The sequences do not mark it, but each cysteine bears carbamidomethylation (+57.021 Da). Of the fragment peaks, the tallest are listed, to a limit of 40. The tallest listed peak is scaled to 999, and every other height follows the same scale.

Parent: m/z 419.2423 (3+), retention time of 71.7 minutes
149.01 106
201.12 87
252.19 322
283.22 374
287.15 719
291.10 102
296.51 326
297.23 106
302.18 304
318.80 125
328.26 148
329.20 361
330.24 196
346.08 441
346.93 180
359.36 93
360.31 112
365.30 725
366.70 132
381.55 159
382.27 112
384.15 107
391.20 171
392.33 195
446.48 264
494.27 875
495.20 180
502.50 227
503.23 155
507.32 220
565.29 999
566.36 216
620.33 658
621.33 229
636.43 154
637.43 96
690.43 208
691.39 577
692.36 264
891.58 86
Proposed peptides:
  K[+4.0251]VCDIAAELAR[+6.0201] | secure, 99%
Formula: C46[13C]6H88[2H]4N16O17S | Bond coverage: 7 of 10 | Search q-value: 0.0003 | From protein: Importin-5 (IPO5, O00410) | Protein positions: 108-118 | Taxon: Homo sapiens | Precursor neutral mass: 1254.705 Da
Interpreted peaks:
mz,ion
252.19,y2
365.30,y3
494.27,y4
565.29,y5
283.22,y5^2
636.43,y6
318.80,y6^2
392.33,b3
507.32,b4
620.33,b5
691.39,b6
346.08,b6^2
891.58,b8
446.48,b8^2
495.20,y4 iso1
566.36,y5 iso1
621.33,b5 iso1
692.36,b6 iso1

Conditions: The sample was prepared from Homo sapiens. Conditions of this sample: strain: RPE-1; material: cell lysate; extract: GFP nanotrap immunoprecipitation; silac channels: GFP (light), GFP-SNX3 (medium), GFP-SNX12 (heavy). The digesting enzyme was trypsin. Fragmentation: CID; instrument: LTQ Orbitrap Velos. Fragment m/z values are accurate only to about 0.5.